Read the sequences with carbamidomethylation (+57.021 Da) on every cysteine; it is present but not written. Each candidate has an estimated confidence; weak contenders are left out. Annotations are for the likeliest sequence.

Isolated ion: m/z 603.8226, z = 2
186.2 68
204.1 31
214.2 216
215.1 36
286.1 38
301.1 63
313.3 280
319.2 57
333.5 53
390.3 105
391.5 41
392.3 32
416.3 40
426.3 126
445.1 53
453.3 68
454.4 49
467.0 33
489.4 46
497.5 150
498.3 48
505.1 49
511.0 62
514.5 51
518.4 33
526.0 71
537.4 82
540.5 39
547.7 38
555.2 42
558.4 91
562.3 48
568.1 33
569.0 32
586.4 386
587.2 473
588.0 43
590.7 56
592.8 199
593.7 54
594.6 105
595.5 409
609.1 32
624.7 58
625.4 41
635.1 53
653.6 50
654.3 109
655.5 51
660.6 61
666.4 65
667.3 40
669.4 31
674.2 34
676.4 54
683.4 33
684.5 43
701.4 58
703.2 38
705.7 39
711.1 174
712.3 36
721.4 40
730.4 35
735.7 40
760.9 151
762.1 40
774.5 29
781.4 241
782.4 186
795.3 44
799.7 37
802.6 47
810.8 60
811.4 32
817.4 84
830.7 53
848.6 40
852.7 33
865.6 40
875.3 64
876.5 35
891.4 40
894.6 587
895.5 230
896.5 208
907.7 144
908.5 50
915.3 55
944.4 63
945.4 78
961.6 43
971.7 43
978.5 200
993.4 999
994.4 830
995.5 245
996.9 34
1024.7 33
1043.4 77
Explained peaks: [(390.3, "y4"), (537.4, "y5 +F"), (666.4, "y6 +E"), (781.4, "y7 +D"), (894.6, "y8 +L"), (993.4, "y9 +V"), (497.5, "y9 2+"), (214.2, "b2 +NV"), (313.3, "b3 +V"), (426.3, "b4 +L"), (817.4, "b7 +DEF"), (961.6, "b9 +GS"), (876.5, "y8-H2O"), (186.2, "a2"), (895.5, "y8 iso1")]
Leading candidate: NVVLDEFGSVK
Confidence: very high
Mods: none | Monoisotopic mass: 1205.6292 Da | Share of listed intensity explained: 32% | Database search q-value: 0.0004 | Protein: Uncharacterized protein (KP509_03G036700, A0A8T2UYU1) | Position in protein: 98-108 | Taxon: Ceratopteris richardii | Measured neutral mass: 1205.631 Da | Residues the ladder does not order: N1-V2, G8-S9, V10-K11

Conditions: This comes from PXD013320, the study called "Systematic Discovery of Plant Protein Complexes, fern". The biological material was derived from Ceratopteris richardii. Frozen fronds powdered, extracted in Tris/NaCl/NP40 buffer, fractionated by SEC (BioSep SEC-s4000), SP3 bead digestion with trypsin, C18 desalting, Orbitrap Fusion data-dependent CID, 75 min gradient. Digest: trypsin. Data were collected on Orbitrap Fusion. Fragment tolerance: 0.5 m/z.